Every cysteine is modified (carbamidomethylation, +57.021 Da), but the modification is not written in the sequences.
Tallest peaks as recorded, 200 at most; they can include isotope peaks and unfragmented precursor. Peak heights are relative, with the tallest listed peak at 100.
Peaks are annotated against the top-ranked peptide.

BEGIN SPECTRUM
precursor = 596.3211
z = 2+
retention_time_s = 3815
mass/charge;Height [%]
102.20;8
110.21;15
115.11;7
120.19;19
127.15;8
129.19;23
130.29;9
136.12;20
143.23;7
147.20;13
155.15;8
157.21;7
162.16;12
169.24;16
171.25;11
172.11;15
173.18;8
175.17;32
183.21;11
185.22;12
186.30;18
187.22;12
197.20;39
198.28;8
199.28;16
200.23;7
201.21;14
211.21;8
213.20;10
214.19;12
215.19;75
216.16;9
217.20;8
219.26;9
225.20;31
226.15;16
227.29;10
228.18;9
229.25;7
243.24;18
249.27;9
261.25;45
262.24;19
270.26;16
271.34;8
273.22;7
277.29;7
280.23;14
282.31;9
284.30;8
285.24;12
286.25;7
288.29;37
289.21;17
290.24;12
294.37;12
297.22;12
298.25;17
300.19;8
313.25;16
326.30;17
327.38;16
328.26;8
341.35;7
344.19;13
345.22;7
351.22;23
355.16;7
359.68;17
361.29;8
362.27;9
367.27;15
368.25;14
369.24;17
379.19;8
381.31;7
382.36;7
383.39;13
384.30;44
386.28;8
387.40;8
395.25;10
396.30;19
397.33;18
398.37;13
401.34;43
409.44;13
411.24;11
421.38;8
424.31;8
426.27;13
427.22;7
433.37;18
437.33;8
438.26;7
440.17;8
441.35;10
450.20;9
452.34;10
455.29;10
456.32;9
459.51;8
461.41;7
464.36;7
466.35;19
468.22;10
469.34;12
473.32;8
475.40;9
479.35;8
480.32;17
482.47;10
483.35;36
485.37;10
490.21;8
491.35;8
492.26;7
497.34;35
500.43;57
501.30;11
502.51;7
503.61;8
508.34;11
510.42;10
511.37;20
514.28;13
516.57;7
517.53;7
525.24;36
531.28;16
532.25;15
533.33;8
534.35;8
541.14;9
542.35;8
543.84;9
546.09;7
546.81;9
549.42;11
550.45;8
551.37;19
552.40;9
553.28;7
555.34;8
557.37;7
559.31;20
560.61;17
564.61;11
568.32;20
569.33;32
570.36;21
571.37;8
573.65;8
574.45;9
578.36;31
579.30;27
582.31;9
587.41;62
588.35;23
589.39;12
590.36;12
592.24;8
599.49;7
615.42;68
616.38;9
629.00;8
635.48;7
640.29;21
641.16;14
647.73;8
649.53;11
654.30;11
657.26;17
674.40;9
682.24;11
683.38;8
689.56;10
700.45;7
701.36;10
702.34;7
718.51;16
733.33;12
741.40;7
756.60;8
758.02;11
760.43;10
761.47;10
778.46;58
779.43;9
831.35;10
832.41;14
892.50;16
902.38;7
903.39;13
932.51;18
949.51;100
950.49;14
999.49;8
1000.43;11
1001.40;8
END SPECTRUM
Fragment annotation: 136.12 imm Y; 157.21 y1-18; 175.17 y1; 215.19 a2; 225.20 b2-18; 243.24 b2; 270.26 y2-18; 288.29 y2; 300.19 b3; 384.30 y3-17; 386.28 a4; 401.34 y3; 483.35 y4-17; 500.43 y4; 501.30 y4 13C; 559.31 b5-18; 587.41 parent-18(2+); 615.42 y5; 616.38 y5 13C; 778.46 y6; 779.43 y6 13C; 892.50 y7; 949.51 y8; 950.49 y8 13C
Candidate sequences:
- ELGNYDVILR	0.99
Mods: none
Chemical formula: C53H86N14O17
Calculated monoisotopic mass: 1190.6295 Da
Error: -1.6 ppm
Share of listed intensity explained: 27%
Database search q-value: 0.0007
Precursor neutral mass: 1190.628 Da
Stretches of unproven order: E1-L2

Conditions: Sample from Salmonella phage SPN3US. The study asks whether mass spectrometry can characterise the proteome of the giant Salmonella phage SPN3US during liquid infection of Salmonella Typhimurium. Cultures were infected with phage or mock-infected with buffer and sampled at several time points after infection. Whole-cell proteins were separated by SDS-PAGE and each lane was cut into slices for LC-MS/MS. The sample: material: cells; medium: M9CA medium with glucose. Protein cleavage by trypsin. Instrument used: Orbitrap Fusion Lumos. Fragment masses are of low resolution, good to about 0.5 m/z.